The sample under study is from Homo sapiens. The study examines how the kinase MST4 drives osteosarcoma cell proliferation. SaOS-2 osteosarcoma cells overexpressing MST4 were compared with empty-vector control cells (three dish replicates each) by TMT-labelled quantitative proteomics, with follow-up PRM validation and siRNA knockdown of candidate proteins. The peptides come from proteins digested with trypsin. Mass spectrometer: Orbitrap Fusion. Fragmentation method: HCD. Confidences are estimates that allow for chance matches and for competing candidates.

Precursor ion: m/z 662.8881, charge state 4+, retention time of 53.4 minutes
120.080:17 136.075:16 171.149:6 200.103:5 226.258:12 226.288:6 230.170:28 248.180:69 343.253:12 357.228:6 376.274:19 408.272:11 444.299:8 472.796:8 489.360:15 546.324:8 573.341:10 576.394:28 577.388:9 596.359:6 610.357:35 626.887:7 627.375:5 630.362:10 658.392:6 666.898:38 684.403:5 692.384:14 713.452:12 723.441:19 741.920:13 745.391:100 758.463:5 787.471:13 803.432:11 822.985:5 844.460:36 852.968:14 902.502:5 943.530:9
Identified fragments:
imm F: 120.080
imm Y: 136.075
internal QA: 200.103
tag ion: 230.170
b1: 343.253
y4²⁺: 357.228
y1: 376.274
b3²⁺: 408.272
b4²⁺: 472.796
y2: 489.360
b5²⁺: 546.324
y3: 576.394
b6²⁺: 610.357
parent-H2O⁴⁺: 658.392
b7²⁺: 666.898
y4: 713.452
b8²⁺: 723.441
b9²⁺: 787.471
b10²⁺: 822.985
y12-NH3²⁺: 844.460
Candidate sequences:
1) (+229.16)-IK(+229.16)DEFQLLQAQYHSLK(+229.16) [99%]
Modified residues: a TMT 6/10/11-plex tag on the N-terminus, a TMT 6/10/11-plex tag on K2 and a TMT 6/10/11-plex tag on K16; Chemical formula: C114[13C]12H201N26[15N]3O32; Mass error: -2.8 ppm; Bond coverage: 13 of 15; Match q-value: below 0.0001; From protein: TLE family member 5 (TLE5, Q08117); Position in protein: 29-44; Protein's organism: Homo sapiens; Observed mass: 2647.523 Da; Residues whose order the peaks leave open: K2-D3, Q11-Y12